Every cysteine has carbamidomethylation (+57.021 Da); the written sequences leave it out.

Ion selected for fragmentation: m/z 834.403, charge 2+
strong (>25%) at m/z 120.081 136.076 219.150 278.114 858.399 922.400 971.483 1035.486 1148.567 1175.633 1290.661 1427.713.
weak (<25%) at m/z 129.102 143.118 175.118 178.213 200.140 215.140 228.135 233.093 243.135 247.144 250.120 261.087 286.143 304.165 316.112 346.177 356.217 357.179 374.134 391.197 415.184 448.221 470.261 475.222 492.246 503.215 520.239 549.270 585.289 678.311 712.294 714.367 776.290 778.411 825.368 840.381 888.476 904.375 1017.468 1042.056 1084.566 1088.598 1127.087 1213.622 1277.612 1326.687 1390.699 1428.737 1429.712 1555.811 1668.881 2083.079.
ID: YNLEILPM[+15.9949]ETWDK (confidence 99%)
PTMs: oxidation on M8 | Theoretical neutral mass: 1666.7913 Da | Bond coverage: 8 of 12 | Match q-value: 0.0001 | Measured neutral mass: 1666.791 Da
Peak assignments: [(448.22, "y3 +WDK"), (549.27, "y4 +T"), (678.31, "y5 +E"), (922.40, "y7 +PM[+15.9949]"), (1035.49, "y8 +L"), (1148.57, "y9 +I"), (1277.61, "y10 +E"), (1390.70, "y11 +L"), (278.11, "b2 +YN"), (391.20, "b3 +L"), (520.24, "b4 +E"), (129.10, "y1-H2O"), (858.40, "y7-CH4SO"), (971.48, "y8-CH4SO"), (1017.47, "y8-H2O"), (1084.57, "y9-CH4SO"), (261.09, "b2-NH3"), (503.22, "b4-NH3"), (250.12, "a2"), (492.25, "a4"), (356.22, "int. LEI"), (357.18, "int. NLE"), (470.26, "int. NLEI"), (776.29, "int. PM[+15.9949]ETWD"), (136.08, "Y immonium")]

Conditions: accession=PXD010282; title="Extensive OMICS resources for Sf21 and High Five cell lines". Species in the dataset: Spodoptera frugiperda and Trichoplusia ni. Digested with trypsin. Note that fragments of known charge are reported as if singly charged.